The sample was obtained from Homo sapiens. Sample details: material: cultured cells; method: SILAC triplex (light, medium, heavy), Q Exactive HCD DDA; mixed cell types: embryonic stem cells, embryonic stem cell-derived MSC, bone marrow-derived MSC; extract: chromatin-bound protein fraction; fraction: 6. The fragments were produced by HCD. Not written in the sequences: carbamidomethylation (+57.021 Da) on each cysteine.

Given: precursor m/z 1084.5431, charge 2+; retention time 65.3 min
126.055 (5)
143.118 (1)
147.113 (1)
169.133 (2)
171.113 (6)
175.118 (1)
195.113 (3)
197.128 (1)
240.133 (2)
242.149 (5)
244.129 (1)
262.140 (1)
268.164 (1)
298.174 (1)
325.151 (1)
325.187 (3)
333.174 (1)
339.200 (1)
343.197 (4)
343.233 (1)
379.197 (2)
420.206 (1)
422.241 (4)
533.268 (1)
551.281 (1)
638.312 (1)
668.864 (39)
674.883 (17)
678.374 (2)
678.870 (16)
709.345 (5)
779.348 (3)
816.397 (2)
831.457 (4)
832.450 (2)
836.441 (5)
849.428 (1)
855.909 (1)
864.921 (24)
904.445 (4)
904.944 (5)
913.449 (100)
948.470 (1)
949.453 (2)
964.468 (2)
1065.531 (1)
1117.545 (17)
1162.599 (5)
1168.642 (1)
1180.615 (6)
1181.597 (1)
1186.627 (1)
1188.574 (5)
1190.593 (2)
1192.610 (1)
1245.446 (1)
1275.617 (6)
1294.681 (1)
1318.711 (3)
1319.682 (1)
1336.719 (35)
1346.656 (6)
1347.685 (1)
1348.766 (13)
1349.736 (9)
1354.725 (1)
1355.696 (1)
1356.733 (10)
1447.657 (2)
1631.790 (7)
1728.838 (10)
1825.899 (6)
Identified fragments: 147.113 = y1, 262.140 = y2, 333.174 = y3, 420.206 = y4, 779.348 = y8, 949.453 = y10, 1117.545 = y12, 1188.574 = y13, 1275.617 = y14, 638.312 = y14++, 1346.656 = y15, 1631.790 = y18, 816.397 = y18++, 1728.838 = y19, 864.921 = y19++, 1825.899 = y20, 913.449 = y20++, 171.113 = b2, 242.149 = b3, 343.197 = b4, 244.129 = y2-H2O, 855.909 = y19-H2O++, 904.445 = y20-H2O++, 904.944 = y20-NH3++, 325.187 = b4-H2O, 422.241 = b5-H2O, 143.118 = a2, 195.113 = int. PP, 240.133 = int. APA, 339.200 = int. PAAV, 379.197 = int. PPPS, 551.281 = int. PPPSTA
ID: VAATPPPSTASAPAAVNSSASADK [0.99]
Molecular formula: C91H150N26O35
Theoretical neutral mass: 2167.0757 Da
Mass error: -1.9 ppm
Backbone bonds with an ion: 15 of 23
From protein: Poly [ADP-ribose] polymerase 1 (PARP1, P09874)
Protein positions: 365-388
Organism: Homo sapiens
Observed mass: 2167.072 Da